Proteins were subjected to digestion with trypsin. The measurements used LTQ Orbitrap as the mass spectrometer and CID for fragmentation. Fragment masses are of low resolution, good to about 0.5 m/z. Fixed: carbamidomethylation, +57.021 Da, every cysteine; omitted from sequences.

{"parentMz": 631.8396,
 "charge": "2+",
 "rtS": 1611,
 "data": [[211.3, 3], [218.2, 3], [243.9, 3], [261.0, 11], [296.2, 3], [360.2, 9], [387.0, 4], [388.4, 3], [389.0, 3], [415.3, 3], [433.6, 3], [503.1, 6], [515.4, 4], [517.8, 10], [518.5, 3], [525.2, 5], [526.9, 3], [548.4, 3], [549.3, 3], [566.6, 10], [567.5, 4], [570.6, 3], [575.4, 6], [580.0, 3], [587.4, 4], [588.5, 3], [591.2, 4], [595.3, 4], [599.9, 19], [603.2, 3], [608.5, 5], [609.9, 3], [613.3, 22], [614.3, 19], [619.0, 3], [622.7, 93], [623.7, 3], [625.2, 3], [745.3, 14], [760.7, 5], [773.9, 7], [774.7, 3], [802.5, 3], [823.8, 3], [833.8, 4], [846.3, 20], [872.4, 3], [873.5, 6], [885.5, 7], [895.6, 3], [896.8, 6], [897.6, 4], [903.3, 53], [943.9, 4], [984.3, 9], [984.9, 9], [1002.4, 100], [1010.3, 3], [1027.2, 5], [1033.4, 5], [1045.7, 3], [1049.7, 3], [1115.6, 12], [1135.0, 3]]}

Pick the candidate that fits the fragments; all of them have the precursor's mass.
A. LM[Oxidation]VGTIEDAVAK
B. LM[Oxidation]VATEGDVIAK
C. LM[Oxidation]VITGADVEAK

Choice A (LM[Oxidation]VGTIEDAVAK).

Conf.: firm
Labelled peaks: 503.1 is y5, 745.3 is y7, 846.3 is y8, 903.3 is y9, 1002.4 is y10, 261.0 is b2, 360.2 is b3, 613.3 is b6-H2O, 389.0 is a4, 603.2 is a6, 622.7 is precursor-H2O²⁺